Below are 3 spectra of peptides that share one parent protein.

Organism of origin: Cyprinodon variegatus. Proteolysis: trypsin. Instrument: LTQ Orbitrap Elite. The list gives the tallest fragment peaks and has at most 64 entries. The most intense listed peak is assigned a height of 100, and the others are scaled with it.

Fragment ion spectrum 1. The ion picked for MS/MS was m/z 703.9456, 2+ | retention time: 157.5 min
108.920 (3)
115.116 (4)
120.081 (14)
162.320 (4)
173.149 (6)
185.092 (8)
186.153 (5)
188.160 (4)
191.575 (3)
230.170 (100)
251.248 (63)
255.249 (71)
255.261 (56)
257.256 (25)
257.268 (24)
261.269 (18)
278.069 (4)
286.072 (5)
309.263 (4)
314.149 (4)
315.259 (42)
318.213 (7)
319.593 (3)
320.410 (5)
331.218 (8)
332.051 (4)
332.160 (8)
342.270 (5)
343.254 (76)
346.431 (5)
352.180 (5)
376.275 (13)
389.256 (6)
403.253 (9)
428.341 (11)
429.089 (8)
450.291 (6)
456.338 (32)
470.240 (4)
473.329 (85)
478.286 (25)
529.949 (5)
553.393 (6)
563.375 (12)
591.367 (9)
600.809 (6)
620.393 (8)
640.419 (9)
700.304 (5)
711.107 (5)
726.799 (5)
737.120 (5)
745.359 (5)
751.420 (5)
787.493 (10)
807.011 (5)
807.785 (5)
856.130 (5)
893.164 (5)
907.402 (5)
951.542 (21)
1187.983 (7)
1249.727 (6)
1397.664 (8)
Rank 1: [TMT6plex]-LLPSFFPK[TMT6plex], 0.99
Peaks accounted for:
108.920 (3) none
115.116 (4) none
120.081 (14) imm(F)
162.320 (4) none
173.149 (6) none
185.092 (8) none
186.153 (5) none
188.160 (4) none
191.575 (3) none
230.170 (100) intact tag
251.248 (63) none
255.249 (71) none
255.261 (56) none
257.256 (25) none
257.268 (24) none
261.269 (18) none
278.069 (4) none
286.072 (5) none
309.263 (4) none
314.149 (4) int PSF-H2O
315.259 (42) a1
318.213 (7) none
319.593 (3) none
320.410 (5) none
331.218 (8) none
332.051 (4) none
332.160 (8) int PSF
342.270 (5) none
343.254 (76) b1
346.431 (5) none
352.180 (5) none
376.275 (13) y1
389.256 (6) none
403.253 (9) none
428.341 (11) a2
429.089 (8) none
450.291 (6) none
456.338 (32) b2
470.240 (4) none
473.329 (85) y2
478.286 (25) none
529.949 (5) none
553.393 (6) b3
563.375 (12) none
591.367 (9) none
600.809 (6) none
620.393 (8) y3
640.419 (9) b4
700.304 (5) none
711.107 (5) none
726.799 (5) none
737.120 (5) none
745.359 (5) none
751.420 (5) none
787.493 (10) b5
807.011 (5) none
807.785 (5) none
856.130 (5) none
893.164 (5) none
907.402 (5) none
951.542 (21) y6
1187.983 (7) none
1249.727 (6) none
1397.664 (8) none

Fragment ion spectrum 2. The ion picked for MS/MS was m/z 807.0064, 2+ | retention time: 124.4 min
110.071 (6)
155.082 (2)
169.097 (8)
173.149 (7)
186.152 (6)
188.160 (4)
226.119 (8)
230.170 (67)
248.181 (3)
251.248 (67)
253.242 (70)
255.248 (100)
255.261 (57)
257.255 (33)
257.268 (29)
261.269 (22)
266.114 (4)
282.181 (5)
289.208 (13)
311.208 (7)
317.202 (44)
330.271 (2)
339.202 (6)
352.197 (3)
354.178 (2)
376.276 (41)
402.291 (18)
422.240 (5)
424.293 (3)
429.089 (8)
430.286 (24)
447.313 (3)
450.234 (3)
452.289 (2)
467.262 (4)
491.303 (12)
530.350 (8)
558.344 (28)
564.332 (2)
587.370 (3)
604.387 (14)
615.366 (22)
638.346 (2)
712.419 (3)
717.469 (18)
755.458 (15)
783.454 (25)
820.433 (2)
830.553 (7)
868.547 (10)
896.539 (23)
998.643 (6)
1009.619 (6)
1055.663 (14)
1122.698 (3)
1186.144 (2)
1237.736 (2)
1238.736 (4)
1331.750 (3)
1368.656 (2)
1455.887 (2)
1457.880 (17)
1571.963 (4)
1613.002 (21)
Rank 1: [TMT6plex]-SIQGPAIIIDK[TMT6plex], 0.99
Peaks accounted for:
110.071 (6) none
155.082 (2) none
169.097 (8) none
173.149 (7) none
186.152 (6) none
188.160 (4) none
226.119 (8) int GPA
230.170 (67) intact tag
248.181 (3) none
251.248 (67) none
253.242 (70) none
255.248 (100) none
255.261 (57) none
257.255 (33) none
257.268 (29) none
261.269 (22) none
266.114 (4) none
282.181 (5) int PAI
289.208 (13) a1
311.208 (7) none
317.202 (44) b1
330.271 (2) none
339.202 (6) int GPAI
352.197 (3) none
354.178 (2) int QGPA
376.276 (41) y1
402.291 (18) a2
422.240 (5) none
424.293 (3) none
429.089 (8) none
430.286 (24) b2
447.313 (3) none
450.234 (3) none
452.289 (2) none
467.262 (4) none
491.303 (12) y2
530.350 (8) a3
558.344 (28) b3
564.332 (2) none
587.370 (3) a4
604.387 (14) y3
615.366 (22) b4
638.346 (2) none
712.419 (3) b5
717.469 (18) y4
755.458 (15) a6
783.454 (25) b6
820.433 (2) none
830.553 (7) y5
868.547 (10) a7
896.539 (23) b7
998.643 (6) y7
1009.619 (6) b8
1055.663 (14) y8
1122.698 (3) b9
1186.144 (2) none
1237.736 (2) b10
1238.736 (4) none
1331.750 (3) none
1368.656 (2) none
1455.887 (2) none
1457.880 (17) none
1571.963 (4) none
1613.002 (21) prec

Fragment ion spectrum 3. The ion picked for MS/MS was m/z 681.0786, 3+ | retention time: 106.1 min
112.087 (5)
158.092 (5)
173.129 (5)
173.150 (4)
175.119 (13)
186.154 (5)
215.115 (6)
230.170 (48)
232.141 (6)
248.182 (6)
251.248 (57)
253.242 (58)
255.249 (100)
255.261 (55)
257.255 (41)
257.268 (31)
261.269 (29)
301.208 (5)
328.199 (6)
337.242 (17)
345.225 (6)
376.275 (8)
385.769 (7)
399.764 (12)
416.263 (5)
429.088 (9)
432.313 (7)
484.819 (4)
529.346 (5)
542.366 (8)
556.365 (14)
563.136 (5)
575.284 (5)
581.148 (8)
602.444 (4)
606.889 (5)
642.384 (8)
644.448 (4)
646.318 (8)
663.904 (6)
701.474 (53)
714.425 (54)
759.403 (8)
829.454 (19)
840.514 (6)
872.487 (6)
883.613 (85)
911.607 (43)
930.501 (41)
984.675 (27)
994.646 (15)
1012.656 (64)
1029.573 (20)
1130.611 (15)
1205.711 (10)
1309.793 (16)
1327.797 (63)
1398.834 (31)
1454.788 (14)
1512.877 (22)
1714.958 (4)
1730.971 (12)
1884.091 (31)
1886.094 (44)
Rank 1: [TMT6plex]-K[TMT6plex]GGPLTVTDANLALGR, 0.99
Peaks accounted for:
112.087 (5) imm(R-NH3)
158.092 (5) y1-NH3
173.129 (5) none
173.150 (4) none
175.119 (13) y1
186.154 (5) none
215.115 (6) y2-NH3
230.170 (48) intact tag
232.141 (6) y2
248.182 (6) none
251.248 (57) none
253.242 (58) none
255.249 (100) none
255.261 (55) none
257.255 (41) none
257.268 (31) none
261.269 (29) none
301.208 (5) none
328.199 (6) y3-NH3
337.242 (17) none
345.225 (6) y3
376.275 (8) none
385.769 (7) none
399.764 (12) b4++
416.263 (5) y4
429.088 (9) none
432.313 (7) none
484.819 (4) none
529.346 (5) y5
542.366 (8) none
556.365 (14) b7++
563.136 (5) none
575.284 (5) none
581.148 (8) none
602.444 (4) none
606.889 (5) b8++
642.384 (8) none
644.448 (4) b2
646.318 (8) none
663.904 (6) none
701.474 (53) b3
714.425 (54) y7
759.403 (8) none
829.454 (19) y8
840.514 (6) none
872.487 (6) none
883.613 (85) a5
911.607 (43) b5
930.501 (41) y9
984.675 (27) none
994.646 (15) b6-H2O
1012.656 (64) b6
1029.573 (20) y10
1130.611 (15) y11
1205.711 (10) none
1309.793 (16) b9-H2O
1327.797 (63) b9
1398.834 (31) b10
1454.788 (14) y15
1512.877 (22) b11
1714.958 (4) none
1730.971 (12) none
1884.091 (31) none
1886.094 (44) none

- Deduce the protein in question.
  5-oxoprolinase, ATP-hydrolysing (A0A3Q2DXQ3).

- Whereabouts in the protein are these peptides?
  KGGPLTVTDANLALGR (390-405), LLPSFFPK (406-413), SIQGPAIIIDK (709-719).

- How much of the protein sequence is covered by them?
  35 of its 1311 residues (3%).